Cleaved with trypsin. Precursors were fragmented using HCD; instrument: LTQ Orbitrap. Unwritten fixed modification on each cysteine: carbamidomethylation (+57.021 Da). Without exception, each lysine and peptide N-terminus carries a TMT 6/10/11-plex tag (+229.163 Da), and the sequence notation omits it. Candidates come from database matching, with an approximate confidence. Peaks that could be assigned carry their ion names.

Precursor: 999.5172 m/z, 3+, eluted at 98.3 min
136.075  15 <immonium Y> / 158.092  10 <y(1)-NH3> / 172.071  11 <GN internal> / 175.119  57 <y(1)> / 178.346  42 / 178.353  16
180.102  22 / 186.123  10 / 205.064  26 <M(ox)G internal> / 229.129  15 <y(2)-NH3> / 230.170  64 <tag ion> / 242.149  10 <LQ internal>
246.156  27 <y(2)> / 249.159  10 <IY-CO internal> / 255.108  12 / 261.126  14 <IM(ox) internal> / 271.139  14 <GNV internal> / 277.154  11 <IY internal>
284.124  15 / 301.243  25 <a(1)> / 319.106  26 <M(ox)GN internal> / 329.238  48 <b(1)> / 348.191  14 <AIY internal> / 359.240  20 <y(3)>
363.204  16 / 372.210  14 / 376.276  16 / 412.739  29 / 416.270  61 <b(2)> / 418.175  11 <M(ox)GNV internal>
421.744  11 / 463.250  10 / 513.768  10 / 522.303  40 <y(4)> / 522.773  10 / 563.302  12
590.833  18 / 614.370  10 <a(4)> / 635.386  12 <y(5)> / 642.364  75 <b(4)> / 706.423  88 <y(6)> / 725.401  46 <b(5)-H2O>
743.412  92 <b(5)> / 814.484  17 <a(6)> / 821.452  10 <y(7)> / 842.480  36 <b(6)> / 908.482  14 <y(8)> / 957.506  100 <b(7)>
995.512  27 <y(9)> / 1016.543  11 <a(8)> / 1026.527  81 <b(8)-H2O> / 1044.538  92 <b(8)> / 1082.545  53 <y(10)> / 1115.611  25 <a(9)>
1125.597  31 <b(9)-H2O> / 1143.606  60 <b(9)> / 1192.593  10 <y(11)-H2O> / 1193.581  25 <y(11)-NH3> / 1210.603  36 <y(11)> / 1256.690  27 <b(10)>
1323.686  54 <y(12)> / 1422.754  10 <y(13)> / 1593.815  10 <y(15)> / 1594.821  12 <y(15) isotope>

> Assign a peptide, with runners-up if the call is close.
#1 VSPETVDSVIM(ox)GNVLQSSSDAIYLAR (0.99)

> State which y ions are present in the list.
y1, y2, y3, y4, y5, y6, y7, y8, y9, y10, y11, y12, y13 and y15.

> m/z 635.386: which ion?
The peak at m/z 635.386 is assigned to y(5), which represents the last 5 residues (IYLAR), charge 1+.

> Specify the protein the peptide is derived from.
3-ketoacyl-CoA thiolase, mitochondrial (ACAA2, P42765, Homo sapiens), residues 46 to 71.